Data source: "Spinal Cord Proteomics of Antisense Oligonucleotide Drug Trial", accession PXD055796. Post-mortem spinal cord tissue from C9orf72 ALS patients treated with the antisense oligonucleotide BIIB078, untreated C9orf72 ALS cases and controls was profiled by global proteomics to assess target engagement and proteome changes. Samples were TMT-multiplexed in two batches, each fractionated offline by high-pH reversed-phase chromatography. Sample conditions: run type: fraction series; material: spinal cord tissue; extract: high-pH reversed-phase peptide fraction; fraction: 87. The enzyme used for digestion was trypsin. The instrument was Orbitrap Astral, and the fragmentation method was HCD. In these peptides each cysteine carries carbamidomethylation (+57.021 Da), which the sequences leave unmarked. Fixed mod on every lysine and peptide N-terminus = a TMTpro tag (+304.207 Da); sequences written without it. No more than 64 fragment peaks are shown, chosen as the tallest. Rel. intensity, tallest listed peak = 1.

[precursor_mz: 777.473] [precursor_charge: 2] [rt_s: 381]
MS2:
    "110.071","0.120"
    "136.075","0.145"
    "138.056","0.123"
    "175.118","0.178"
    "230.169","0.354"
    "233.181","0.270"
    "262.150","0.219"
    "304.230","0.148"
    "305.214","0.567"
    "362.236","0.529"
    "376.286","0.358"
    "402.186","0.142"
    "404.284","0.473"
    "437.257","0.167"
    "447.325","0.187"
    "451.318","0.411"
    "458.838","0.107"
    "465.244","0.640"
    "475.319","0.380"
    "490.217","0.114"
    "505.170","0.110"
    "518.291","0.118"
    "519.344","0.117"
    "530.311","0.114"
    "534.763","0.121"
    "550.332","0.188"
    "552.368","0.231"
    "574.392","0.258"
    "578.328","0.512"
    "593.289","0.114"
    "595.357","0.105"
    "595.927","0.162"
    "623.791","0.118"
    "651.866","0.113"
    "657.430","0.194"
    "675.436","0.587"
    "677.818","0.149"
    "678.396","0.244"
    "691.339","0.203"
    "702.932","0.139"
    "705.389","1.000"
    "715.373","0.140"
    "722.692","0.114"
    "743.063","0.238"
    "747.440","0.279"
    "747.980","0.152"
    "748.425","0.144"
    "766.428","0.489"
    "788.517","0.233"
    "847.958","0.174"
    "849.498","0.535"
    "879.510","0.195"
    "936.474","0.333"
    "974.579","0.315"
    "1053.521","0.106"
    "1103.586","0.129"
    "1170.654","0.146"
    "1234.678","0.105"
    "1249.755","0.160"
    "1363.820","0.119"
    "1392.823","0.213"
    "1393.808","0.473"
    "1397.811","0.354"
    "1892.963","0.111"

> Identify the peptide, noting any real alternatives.
GIVTIGEEK (confidence 99%)

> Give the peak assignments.
305.214: whole tag | 362.236: b1 | 447.325: a2 | 451.318: y1 | 475.319: b2 | 574.392: b3 | 657.430: b4-H2O | 675.436: b4 | 748.425: y4-H2O | 766.428: y4 | 788.517: b5 | 879.510: y5 | 974.579: b7

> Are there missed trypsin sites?
None present.